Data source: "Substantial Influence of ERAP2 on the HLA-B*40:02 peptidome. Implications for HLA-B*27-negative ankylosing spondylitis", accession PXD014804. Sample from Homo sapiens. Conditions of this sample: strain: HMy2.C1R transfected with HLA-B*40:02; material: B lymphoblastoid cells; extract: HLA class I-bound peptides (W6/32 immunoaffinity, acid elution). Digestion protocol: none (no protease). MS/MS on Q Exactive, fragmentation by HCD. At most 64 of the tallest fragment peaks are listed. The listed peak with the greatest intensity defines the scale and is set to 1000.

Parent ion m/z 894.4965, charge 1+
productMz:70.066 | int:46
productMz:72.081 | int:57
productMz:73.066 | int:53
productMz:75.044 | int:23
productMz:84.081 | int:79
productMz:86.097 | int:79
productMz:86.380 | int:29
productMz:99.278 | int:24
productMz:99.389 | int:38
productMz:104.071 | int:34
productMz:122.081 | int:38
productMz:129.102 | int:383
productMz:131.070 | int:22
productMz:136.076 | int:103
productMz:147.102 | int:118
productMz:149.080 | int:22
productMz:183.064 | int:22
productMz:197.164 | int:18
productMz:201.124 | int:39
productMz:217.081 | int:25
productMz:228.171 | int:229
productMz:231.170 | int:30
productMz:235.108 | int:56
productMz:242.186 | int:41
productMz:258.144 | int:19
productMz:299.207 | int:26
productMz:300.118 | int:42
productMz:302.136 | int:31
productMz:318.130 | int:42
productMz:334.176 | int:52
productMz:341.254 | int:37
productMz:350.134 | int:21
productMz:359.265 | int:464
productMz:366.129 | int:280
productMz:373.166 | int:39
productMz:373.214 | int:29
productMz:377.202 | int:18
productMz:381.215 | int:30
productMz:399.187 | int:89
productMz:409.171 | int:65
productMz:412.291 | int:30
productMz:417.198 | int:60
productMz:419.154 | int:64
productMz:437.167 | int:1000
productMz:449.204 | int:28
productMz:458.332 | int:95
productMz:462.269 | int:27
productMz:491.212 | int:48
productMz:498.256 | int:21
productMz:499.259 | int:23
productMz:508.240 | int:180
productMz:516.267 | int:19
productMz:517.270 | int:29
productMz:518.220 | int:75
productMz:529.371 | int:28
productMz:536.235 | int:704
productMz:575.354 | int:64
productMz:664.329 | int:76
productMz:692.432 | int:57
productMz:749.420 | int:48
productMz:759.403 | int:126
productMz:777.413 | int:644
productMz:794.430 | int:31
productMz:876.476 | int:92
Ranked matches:
1. SDYAVKIV (confidence 99%)
PTMs: none
Molecular formula: C41H67N9O13
Mass error: +3.8 ppm
Cleavages seen: 6 of 7
Organism: Homo sapiens
Stretches of unproven order: S1-D2
Matched peaks: 437.167 = b4, 536.235 = b5, 777.413 = b7, 359.265 = y3, 366.129 = b3, 228.171 = VK internal, 508.240 = a5, 759.403 = b7-H2O, 136.076 = imm. Y, 458.332 = y4, 876.476 = parent-H2O, 84.081 = imm. K-NH3, 86.097 = imm. L/I, 664.329 = b6, 518.220 = b5-H2O, 409.171 = a4, 419.154 = b4-H2O, 692.432 = y6, 72.081 = imm. V, 235.108 = YA internal, 334.176 = YAV internal, 749.420 = a7, 242.186 = KI internal, 341.254 = y3-H2O, 412.291 = AVKI internal, 231.170 = y2, 449.204 = DYAV internal, 529.371 = y5, 462.269 = YAVK internal, 299.207 = AVK internal, 350.134 = DYA internal